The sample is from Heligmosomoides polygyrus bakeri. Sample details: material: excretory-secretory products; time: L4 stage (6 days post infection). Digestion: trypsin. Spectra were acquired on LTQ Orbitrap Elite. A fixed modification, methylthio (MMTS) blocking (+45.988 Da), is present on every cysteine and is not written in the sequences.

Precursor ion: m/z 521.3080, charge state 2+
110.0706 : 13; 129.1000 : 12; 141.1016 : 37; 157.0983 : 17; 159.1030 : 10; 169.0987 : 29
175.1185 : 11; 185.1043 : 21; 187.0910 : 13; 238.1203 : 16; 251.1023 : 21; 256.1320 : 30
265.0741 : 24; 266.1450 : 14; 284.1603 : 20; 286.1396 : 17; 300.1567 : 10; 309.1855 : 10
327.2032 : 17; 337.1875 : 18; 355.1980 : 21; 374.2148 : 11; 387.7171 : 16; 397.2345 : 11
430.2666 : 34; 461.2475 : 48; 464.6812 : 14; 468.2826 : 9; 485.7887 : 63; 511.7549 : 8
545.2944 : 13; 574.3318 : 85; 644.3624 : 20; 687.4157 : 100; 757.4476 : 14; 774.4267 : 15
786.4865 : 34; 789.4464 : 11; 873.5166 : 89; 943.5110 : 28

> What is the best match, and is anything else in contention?
APSVILSQAR
ID confidence: secure, 99%

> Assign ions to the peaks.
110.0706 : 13 n/a; 129.1000 : 12 n/a; 141.1016 : 37 a2; 157.0983 : 17 n/a; 159.1030 : 10 n/a; 169.0987 : 29 b2
175.1185 : 11 y1; 185.1043 : 21 n/a; 187.0910 : 13 n/a; 238.1203 : 16 b3-18; 251.1023 : 21 n/a; 256.1320 : 30 b3
265.0741 : 24 n/a; 266.1450 : 14 n/a; 284.1603 : 20 internal PSV; 286.1396 : 17 n/a; 300.1567 : 10 n/a; 309.1855 : 10 n/a
327.2032 : 17 a4; 337.1875 : 18 b4-18; 355.1980 : 21 b4; 374.2148 : 11 y3; 387.7171 : 16 n/a; 397.2345 : 11 n/a
430.2666 : 34 n/a; 461.2475 : 48 y4; 464.6812 : 14 n/a; 468.2826 : 9 b5; 485.7887 : 63 y9^2; 511.7549 : 8 n/a
545.2944 : 13 n/a; 574.3318 : 85 y5; 644.3624 : 20 n/a; 687.4157 : 100 y6; 757.4476 : 14 n/a; 774.4267 : 15 n/a
786.4865 : 34 y7; 789.4464 : 11 n/a; 873.5166 : 89 y8; 943.5110 : 28 n/a